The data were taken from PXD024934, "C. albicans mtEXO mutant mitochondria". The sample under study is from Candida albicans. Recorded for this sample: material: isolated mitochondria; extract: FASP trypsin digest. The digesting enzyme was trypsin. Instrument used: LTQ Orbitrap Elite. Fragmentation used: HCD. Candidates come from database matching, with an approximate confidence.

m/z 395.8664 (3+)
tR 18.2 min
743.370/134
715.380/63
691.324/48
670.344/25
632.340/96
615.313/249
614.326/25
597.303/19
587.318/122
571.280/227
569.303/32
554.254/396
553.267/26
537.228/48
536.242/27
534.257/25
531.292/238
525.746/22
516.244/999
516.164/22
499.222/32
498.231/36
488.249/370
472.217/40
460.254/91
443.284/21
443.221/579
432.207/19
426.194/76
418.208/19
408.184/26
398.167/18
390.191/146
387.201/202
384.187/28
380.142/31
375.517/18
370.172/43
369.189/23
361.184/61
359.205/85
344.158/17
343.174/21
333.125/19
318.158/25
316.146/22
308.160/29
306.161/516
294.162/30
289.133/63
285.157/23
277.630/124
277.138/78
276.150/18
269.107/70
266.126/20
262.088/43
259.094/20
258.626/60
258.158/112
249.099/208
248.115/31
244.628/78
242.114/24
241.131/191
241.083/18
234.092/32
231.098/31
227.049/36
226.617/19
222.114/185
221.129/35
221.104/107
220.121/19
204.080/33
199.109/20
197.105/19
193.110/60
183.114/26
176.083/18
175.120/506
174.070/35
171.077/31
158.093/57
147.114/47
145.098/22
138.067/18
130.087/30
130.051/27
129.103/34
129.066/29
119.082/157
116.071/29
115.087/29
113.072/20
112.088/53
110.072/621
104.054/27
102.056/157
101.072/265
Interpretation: TREEVQHMR - high, 99%
Modifications: none
Precursor mass error: +4.5 ppm
Intensity explained: 74%
Bond coverage: 7 of 8
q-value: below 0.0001
Protein match: Pyruvate dehydrogenase E1 component subunit alpha (PDA1, Q5A0Z9)
Organism: Candida albicans
Neutral mass: 1184.577 Da
Peak identities:
| m/z | ion |
|---|---|
| 175.12 | y1 +R |
| 306.16 | y2 +M |
| 443.22 | y3 +H |
| 222.11 | y3²⁺ |
| 571.28 | y4 +Q |
| 670.34 | y5 +V |
| 258.16 | b2 +TR |
| 387.20 | b3 +E |
| 516.24 | b4 +E |
| 258.63 | b4²⁺ |
| 615.31 | b5 +V |
| 308.16 | b5²⁺ |
| 743.37 | b6 +Q |
| 158.09 | y1-NH3 |
| 289.13 | y2-NH3 |
| 426.19 | y3-NH3 |
| 553.27 | y4-H2O |
| 554.25 | y4-NH3 |
| 277.63 | y4-NH3²⁺ |
| 534.26 | y8-NH3²⁺ |
| 241.13 | b2-NH3 |
| 369.19 | b3-H2O |
| 370.17 | b3-NH3 |
| 498.23 | b4-H2O |
| 499.22 | b4-NH3 |
| 597.30 | b5-H2O |
| 432.21 | b7-NH3²⁺ |
| 359.21 | a3 |
| 488.25 | a4 |
| 587.32 | a5 |
| 715.38 | a6 |
| 390.19 | precursor-NH3³⁺ |
| 231.10 | internal EE-CO |
| 241.08 | internal EE-H2O |
| 259.09 | internal EE |
| 266.13 | internal QH |
| 269.11 | internal HM |
| 101.07 | Q immonium |
| 102.06 | E immonium |
| 104.05 | M immonium |
| 110.07 | H immonium |
| 112.09 | R-NH3 immonium |